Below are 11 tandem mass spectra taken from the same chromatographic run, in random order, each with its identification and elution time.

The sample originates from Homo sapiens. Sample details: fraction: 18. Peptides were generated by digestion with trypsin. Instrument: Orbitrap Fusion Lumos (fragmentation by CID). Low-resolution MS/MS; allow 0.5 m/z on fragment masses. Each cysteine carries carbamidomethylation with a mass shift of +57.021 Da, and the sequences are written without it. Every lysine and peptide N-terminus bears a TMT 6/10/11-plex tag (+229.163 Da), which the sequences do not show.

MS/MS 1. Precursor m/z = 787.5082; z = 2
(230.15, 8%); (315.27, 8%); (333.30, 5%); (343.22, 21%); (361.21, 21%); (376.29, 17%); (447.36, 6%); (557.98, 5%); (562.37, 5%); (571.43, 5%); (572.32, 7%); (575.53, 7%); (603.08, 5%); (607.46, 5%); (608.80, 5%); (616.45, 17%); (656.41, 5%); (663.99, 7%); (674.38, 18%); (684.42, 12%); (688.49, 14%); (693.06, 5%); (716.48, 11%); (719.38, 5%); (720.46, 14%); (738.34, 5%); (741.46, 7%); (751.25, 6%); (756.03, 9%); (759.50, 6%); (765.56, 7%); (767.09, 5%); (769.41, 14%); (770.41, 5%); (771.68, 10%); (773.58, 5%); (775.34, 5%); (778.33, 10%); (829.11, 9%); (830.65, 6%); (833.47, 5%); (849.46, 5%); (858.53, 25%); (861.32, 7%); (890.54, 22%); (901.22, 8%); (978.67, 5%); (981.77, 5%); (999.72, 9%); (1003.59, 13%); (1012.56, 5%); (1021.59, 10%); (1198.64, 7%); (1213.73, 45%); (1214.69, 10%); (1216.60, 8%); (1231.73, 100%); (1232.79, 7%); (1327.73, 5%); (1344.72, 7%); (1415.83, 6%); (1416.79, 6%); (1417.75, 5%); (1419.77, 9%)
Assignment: LPLYGLLQAK (confidence 99%)
Annotation: y1 376.29 | y2 447.36 | y4 688.49 | y6 858.53 | y7 1021.59 | y9 1231.73 | y9²⁺ 616.45 | b1 343.22 | b4 716.48 | b5 773.58 | b7 999.72 | b9 1198.64 | y7-H2O 1003.59 | y9-H2O 1213.73 | b7-H2O 981.77 | a1 315.27 | prec-H2O²⁺ 778.33 | y9 iso1 1232.79
RT: 133.1 min

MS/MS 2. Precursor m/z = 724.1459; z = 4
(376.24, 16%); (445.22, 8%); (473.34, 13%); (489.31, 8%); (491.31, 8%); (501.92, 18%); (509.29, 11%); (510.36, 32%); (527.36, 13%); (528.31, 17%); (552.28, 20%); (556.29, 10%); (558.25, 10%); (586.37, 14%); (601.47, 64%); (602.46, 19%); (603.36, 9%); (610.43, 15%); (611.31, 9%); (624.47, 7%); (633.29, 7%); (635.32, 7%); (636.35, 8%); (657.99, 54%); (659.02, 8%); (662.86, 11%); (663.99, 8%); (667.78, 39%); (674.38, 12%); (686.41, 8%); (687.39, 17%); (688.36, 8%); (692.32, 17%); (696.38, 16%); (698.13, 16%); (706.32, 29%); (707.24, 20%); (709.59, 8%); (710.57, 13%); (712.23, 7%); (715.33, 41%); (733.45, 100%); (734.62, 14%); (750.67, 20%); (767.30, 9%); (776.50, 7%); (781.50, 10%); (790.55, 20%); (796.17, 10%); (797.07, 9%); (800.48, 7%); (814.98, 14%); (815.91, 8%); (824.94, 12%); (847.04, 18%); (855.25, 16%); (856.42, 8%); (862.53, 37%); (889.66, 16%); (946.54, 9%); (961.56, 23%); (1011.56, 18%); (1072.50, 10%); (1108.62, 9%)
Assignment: VVSNFILQALQGEPLTVYGSGSQTR (confidence 99%)
Annotation: y4 491.31 | y6 635.32 | y7 692.32 | y8 855.25 | y12²⁺ 633.29 | y13²⁺ 698.13 | y15²⁺ 790.55 | y16²⁺ 847.04 | y18²⁺ 946.54 | b5 776.50 | b6 889.66 | b6²⁺ 445.22 | b10²⁺ 657.99 | b12²⁺ 750.67 | b13²⁺ 814.98 | y12-H2O²⁺ 624.47 | b9²⁺ or a4 601.47 | y8 iso1 856.42
RT: 158.2 min

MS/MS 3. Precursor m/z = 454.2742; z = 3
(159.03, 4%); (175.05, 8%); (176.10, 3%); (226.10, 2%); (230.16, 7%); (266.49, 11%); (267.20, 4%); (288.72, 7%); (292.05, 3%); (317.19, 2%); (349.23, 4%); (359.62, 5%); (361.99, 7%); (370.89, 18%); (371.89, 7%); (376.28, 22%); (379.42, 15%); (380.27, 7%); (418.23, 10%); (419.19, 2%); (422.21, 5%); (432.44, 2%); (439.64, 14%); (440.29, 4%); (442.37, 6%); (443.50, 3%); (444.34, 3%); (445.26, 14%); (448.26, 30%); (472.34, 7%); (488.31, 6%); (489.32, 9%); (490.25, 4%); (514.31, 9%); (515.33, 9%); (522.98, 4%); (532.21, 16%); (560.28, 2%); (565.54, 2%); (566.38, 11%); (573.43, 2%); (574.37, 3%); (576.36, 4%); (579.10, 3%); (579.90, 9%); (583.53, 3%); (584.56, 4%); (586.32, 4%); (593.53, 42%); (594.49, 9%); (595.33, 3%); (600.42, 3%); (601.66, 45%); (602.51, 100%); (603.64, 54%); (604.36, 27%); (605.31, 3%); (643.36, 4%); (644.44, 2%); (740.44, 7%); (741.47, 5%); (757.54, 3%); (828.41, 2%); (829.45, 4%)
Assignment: STWPQKR (confidence 98%)
Annotation: y1 175.05 | y2 532.21 | y4 757.54 | y4²⁺ 379.42 | y5²⁺ 472.34 | b1 317.19 | b2 418.23 | b3 604.36 | b5 829.45 | b6²⁺ 593.53 | y2-NH3 515.33 | b3-H2O 586.32 | a3 576.36 | prec-H2O³⁺ 448.26 | Imm-W 159.03 | b2 iso1 419.19 | b3 iso1 605.31
RT: 35.8 min

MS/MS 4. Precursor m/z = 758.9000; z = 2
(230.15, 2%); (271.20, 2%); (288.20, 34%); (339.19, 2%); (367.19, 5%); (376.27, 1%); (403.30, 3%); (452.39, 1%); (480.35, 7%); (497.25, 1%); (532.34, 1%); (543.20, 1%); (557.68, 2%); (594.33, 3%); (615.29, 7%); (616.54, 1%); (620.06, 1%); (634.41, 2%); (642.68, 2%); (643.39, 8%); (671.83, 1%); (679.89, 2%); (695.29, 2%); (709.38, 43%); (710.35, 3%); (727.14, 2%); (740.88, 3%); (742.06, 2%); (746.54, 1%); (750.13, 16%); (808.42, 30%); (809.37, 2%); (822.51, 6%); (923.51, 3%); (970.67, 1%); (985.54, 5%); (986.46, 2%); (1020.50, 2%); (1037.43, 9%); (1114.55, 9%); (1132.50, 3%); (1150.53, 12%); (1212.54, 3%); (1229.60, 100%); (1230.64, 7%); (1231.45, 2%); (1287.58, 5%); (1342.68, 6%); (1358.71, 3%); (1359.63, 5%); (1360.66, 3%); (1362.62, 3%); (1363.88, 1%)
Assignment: HINDLYEDLR (confidence 99%)
Annotation: y2 288.20 | y3 403.30 | y4 532.34 | y6 808.42 | y7 923.51 | y8 1037.43 | y9 1150.53 | b1 367.19 | b2 480.35 | b3 594.33 | b4 709.38 | b5 822.51 | b6 985.54 | b7 1114.55 | b8 1229.60 | b8²⁺ 615.29 | b9 1342.68 | y2-NH3 271.20 | y8-NH3 1020.50 | y9-H2O 1132.50 | b8-NH3 1212.54 | a1 339.19 | prec-H2O²⁺ 750.13 | b4 iso1 710.35 | y6 iso1 809.37 | b6 iso1 986.46 | b8 iso1 1230.64
RT: 68.3 min

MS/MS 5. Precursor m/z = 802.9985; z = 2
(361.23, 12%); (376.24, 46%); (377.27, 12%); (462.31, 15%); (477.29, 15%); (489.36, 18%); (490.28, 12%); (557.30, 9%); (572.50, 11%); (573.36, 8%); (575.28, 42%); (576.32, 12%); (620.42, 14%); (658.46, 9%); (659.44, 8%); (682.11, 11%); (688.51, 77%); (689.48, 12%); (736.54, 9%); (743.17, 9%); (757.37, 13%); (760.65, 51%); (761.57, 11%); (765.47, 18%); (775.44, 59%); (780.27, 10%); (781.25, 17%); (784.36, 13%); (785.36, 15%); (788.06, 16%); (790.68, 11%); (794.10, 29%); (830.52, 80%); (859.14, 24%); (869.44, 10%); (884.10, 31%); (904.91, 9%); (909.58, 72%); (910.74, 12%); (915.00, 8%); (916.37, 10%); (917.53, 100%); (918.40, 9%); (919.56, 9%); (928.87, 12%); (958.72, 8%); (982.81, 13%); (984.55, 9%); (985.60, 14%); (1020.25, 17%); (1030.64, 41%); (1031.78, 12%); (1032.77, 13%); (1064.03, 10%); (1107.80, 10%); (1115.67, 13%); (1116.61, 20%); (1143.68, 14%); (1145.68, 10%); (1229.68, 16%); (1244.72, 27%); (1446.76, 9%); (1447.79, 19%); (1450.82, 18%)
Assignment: MTLISPLMLK (confidence 99%)
Annotation: y1 376.24 | y2 489.36 | y3 620.42 | y5 830.52 | y6 917.53 | y7 1030.64 | y8 1143.68 | y8²⁺ 572.50 | y9 1244.72 | b1 361.23 | b2 462.31 | b3 575.28 | b4 688.51 | b5 775.44 | b7 985.60 | b8 1116.61 | b9 1229.68 | b3-H2O 557.30 | b5-H2O 757.37 | prec-H2O²⁺ 794.10 | y1 iso1 377.27 | b3 iso1 576.32 | b4 iso1 689.48 | y6 iso1 918.40 | y7 iso1 1031.78
RT: 137.3 min

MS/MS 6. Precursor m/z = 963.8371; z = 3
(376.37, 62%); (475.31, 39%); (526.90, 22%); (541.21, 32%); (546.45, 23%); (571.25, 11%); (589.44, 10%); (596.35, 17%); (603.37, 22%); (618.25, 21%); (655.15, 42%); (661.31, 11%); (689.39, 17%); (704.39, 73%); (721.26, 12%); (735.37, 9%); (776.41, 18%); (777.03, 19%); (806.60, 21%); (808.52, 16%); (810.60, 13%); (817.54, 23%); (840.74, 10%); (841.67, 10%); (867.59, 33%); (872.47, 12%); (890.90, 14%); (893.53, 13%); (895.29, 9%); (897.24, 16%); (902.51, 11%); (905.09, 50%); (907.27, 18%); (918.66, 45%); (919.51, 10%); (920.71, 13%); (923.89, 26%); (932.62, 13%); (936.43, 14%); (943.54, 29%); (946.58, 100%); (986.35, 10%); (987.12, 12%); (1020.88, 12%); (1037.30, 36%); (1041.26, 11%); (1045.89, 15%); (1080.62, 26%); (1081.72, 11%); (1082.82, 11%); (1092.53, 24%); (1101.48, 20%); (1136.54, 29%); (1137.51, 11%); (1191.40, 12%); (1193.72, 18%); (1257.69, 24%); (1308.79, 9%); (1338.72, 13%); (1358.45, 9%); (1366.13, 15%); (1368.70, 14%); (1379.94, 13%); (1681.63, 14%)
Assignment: AINSSGLAHVENEEQYTQALEK (confidence 99%)
Annotation: y1 376.37 | y4 689.39 | y5 817.54 | y6 918.66 | y9 1338.72 | b7 872.47 | b8 943.54 | b9 1080.62 | b11 1308.79 | b11²⁺ 655.15 | b13²⁺ 776.41 | b15²⁺ 905.09 | b17²⁺ 1037.30 | b18²⁺ 1101.48 | b19²⁺ 1136.54 | b21²⁺ 1257.69 | b9²⁺ or y7²⁺ 541.21 | y6 iso1 919.51
RT: 84.4 min

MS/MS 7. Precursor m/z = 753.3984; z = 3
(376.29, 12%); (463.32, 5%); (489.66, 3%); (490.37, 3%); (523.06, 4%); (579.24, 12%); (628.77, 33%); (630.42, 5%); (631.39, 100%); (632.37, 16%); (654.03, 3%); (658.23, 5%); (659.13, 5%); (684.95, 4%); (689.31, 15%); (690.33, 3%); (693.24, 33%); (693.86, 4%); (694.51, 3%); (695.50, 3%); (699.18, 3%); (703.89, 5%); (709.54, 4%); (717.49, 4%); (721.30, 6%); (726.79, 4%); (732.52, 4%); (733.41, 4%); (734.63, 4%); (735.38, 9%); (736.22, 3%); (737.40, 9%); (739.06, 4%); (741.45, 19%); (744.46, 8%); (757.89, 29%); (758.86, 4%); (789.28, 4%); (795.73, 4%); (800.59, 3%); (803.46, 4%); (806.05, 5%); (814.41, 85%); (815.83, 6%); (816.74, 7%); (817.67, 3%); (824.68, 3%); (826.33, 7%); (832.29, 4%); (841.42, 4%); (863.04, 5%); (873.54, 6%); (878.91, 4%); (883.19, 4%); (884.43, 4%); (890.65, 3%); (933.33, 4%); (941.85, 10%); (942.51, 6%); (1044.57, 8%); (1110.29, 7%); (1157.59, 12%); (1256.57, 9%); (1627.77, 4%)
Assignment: CMPAPEEIVEELPASK (confidence 99%)
Annotation: y1 376.29 | y2 463.32 | y4 631.39 | y5 744.46 | y6 873.54 | y11²⁺ 737.40 | b4 689.31 | b7 1044.57 | b8 1157.59 | b8²⁺ 579.24 | b9 1256.57 | b9²⁺ 628.77 | b10²⁺ 693.24 | b11²⁺ 757.89 | b12 1627.77 | b12²⁺ 814.41 | b13²⁺ 863.04 | b15²⁺ 941.85 | y4 iso1 632.37 | b4 iso1 690.33
RT: 116.1 min

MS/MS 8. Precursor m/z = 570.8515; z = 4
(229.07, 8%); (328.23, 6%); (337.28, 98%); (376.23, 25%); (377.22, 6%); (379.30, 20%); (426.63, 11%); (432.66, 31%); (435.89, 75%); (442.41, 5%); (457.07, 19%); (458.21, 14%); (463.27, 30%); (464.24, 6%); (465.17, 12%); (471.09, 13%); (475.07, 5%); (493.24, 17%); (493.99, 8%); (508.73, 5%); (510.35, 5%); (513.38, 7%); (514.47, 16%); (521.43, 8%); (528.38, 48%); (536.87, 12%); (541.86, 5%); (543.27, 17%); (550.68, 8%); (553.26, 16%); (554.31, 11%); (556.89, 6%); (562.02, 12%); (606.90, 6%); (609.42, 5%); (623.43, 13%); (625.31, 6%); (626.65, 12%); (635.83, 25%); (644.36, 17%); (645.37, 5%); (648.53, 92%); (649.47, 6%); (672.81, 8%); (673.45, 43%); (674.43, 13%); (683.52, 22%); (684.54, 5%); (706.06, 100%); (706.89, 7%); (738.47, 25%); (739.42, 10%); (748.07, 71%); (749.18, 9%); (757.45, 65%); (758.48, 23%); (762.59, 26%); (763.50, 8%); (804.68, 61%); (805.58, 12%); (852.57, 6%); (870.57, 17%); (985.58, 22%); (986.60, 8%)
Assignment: LVSDIIDPVALEIPLSK (confidence 99%)
Annotation: y1 376.23 | y2 463.27 | y4 673.45 | y4²⁺ 337.28 | y8²⁺ 550.68 | y10²⁺ 648.53 | y11²⁺ 706.06 | y12²⁺ 762.59 | b2 442.41 | b4 644.36 | b5 757.45 | b6 870.57 | b6²⁺ 435.89 | b7 985.58 | b11²⁺ 683.52 | b12²⁺ 748.07 | b13²⁺ 804.68 | b6-H2O 852.57 | y1 iso1 377.22 | y2 iso1 464.24 | b4 iso1 645.37 | y4 iso1 674.43 | b5 iso1 758.48 | b7 iso1 986.60
RT: 158.1 min

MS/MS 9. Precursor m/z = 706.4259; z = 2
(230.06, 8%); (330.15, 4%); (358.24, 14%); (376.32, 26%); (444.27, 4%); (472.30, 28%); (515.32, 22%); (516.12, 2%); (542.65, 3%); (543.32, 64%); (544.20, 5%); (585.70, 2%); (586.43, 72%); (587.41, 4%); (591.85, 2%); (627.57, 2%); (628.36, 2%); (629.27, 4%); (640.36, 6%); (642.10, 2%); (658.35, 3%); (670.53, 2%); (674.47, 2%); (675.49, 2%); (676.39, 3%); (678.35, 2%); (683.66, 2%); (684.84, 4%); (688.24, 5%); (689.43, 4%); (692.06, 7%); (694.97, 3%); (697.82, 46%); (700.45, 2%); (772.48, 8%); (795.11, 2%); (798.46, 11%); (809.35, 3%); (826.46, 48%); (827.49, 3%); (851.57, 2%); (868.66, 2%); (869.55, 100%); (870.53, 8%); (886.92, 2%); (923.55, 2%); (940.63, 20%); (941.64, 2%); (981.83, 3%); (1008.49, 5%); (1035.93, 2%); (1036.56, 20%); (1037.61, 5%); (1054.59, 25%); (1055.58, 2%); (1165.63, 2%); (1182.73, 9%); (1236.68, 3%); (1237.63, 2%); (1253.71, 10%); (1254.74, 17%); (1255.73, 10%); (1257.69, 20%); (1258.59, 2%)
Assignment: QNAPWPLK (confidence 99%)
Annotation: y1 376.32 | y3 586.43 | y4 772.48 | y5 869.55 | y6 940.63 | y7 1054.59 | b1 358.24 | b2 472.30 | b3 543.32 | b4 640.36 | b5 826.46 | b7 1036.56 | y5-H2O 851.57 | b5-NH3 809.35 | a1 330.15 | a2 444.27 | a3 515.32 | a5 798.46 | prec-H2O²⁺ 697.82 | b3 iso1 544.20 | y3 iso1 587.41 | b5 iso1 827.49 | y5 iso1 870.53 | y6 iso1 941.64 | y7 iso1 1055.58
RT: 79.6 min

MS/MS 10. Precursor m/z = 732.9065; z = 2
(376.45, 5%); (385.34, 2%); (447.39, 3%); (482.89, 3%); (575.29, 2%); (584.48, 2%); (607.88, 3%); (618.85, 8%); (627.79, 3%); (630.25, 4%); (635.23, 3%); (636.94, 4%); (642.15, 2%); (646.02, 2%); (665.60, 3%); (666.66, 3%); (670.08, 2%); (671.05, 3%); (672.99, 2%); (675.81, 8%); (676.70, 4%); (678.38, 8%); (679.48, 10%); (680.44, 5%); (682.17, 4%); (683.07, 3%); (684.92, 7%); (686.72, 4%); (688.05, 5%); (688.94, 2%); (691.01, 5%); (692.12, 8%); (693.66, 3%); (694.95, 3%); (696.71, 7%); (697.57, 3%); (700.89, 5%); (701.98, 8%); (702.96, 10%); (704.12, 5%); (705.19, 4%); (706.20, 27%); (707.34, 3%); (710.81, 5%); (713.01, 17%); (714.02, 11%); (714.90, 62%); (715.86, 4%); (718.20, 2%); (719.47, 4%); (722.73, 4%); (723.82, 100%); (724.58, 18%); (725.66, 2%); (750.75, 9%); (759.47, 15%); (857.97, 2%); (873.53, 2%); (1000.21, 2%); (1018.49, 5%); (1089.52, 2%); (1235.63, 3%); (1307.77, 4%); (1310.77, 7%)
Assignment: SSSTNPSQAK (confidence 99%)
Annotation: y2 447.39 | y5 759.47 | b5 706.20 | b8 1018.49 | b9 1089.52 | a5 678.38 | prec-H2O²⁺ 723.82 | b5 iso1 707.34
RT: 19.9 min

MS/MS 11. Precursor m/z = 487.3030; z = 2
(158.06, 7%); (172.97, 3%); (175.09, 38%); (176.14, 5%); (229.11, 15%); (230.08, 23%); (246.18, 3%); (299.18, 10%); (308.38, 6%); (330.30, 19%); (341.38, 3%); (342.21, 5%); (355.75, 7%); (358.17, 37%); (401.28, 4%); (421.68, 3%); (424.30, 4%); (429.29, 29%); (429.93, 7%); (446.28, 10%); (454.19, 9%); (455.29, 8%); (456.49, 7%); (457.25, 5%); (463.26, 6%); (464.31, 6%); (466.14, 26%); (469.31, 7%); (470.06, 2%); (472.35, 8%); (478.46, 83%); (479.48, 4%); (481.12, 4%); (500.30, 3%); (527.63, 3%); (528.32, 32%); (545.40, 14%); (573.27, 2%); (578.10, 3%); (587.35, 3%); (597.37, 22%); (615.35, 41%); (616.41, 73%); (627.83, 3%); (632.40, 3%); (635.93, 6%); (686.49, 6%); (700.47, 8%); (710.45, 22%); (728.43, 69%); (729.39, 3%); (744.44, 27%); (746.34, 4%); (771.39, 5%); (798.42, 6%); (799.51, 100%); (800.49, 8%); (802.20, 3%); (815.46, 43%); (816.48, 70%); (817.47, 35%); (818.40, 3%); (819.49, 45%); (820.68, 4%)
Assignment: QAVSLAR (confidence 99%)
Annotation: y1 175.09 | y2 246.18 | y4 446.28 | y5 545.40 | y6 616.41 | b1 358.17 | b2 429.29 | b3 528.32 | b4 615.35 | b5 728.43 | b6 799.51 | y1-NH3 158.06 | y2-NH3 229.11 | y3-NH3 342.21 | b4-H2O 597.37 | b5-H2O 710.45 | a1 330.30 | a2 401.28 | a3 500.30 | a4 587.35 | a5 700.47 | prec-H2O²⁺ 478.46 | b5 iso1 729.39 | b6 iso1 800.49
RT: 31.9 min